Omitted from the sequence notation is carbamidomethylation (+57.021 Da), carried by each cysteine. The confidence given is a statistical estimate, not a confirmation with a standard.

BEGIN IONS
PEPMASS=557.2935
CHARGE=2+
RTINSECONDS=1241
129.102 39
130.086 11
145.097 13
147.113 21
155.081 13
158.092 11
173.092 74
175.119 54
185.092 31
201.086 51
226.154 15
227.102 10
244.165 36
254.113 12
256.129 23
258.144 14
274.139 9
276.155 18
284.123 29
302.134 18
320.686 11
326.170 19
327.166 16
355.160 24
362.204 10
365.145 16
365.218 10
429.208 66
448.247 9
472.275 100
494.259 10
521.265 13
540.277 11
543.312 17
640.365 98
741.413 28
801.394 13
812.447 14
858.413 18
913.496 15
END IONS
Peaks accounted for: y1-H2O = 129.10 | y1-NH3 = 130.09 | y1 = 147.11 | a2 = 173.09 | b2 = 201.09 | y2-H2O = 258.14 | a3 = 274.14 | y2 = 276.16 | b3-H2O = 284.12 | b3 = 302.13 | y6++ = 320.69 | internal PVE = 326.17 | b4-H2O = 355.16 | y7-H2O++ = 362.20 | internal PAPV = 365.22 | y9-H2O++ = 448.25 | y4 = 472.28 | internal PAPVE = 494.26 | y5 = 543.31 | y6 = 640.37 | y7 = 741.41 | y8 = 812.45 | y9 = 913.50
Call: AETATPAPVEK - almost certain, 99%
Formula: C48H80N12O18
Calculated mass: 1112.5714 Da
Mass error: +1.0 ppm
Backbone bonds with an ion: 8 of 10
Species: Homo sapiens
Order not shown by the fragments: A1-E2, P8-V9

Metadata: The sample analysed here came from Homo sapiens. Conditions of this sample: clinical group: histologically normal; time: adult; material: CD8+ T cells; extract: basic reversed-phase peptide fractionation; method: basic reversed-phase fractionation, LTQ Orbitrap Elite; fraction: 11. Fragmentation: HCD.